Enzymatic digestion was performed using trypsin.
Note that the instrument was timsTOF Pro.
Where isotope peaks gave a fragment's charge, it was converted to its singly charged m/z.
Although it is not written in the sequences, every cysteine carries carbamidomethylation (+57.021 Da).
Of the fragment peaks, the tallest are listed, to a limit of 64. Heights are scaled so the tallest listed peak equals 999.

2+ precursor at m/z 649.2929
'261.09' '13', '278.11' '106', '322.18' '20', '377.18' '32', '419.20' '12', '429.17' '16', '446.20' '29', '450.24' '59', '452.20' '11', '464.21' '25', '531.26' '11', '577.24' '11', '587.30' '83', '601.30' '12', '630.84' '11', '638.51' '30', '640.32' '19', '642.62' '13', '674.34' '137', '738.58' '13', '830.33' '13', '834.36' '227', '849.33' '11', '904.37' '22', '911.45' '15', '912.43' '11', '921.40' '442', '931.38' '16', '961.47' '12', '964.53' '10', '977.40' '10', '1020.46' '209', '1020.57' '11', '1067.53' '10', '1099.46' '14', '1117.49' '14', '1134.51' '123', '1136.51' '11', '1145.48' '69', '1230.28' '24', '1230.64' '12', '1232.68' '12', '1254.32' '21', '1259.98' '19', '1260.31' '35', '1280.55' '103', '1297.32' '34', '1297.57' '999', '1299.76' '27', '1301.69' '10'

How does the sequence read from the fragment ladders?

The 2+ precursor at m/z 649.2929 corresponds to a neutral mass of 1296.571 Da.

Here is the y series, read from the C-terminus and starting from water plus a proton (19.018):
y2 322.18: +303.16 = possibly F + R (order not shown)
y3 450.24: +128.06 = Q
y4 587.30: +137.06 = H
y5 674.34: +87.04 = S
y6 834.36: +160.02 = C(+57.02)
y7 921.40: +87.04 = S
y8 1020.46: +99.06 = V
y9 1134.51: +114.05 = N
Remaining mass between the last y ion and MH+: 163.07 = Y

With a proton (1.007) as the starting point, the b ladder from the N-terminus reads:
b2 278.11: +277.10 = possibly N + Y (order not shown)
b3 377.18: +99.07 = V
b4 464.21: +87.03 = S

Combined: YNVSCSHQ[gap 303.16]. These steps give only the mass of each gap.

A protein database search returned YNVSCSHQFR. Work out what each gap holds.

FR weighs 303.170, for the gap of 303.16.
Calculated mass 1296.567 Da; observed 1296.571 Da.

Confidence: 99%
Peaks accounted for: 322.18 (y2), 450.24 (y3), 587.30 (y4), 674.34 (y5), 834.36 (y6), 921.40 (y7), 1020.46 (y8), 1134.51 (y9), 278.11 (b2), 377.18 (b3), 464.21 (b4), 904.37 (y7-NH3), 452.20 (y7-H2O^2), 1117.49 (y9-NH3), 261.09 (b2-NH3), 446.20 (b4-H2O), 830.33 (b7-H2O), 1297.57 (prec)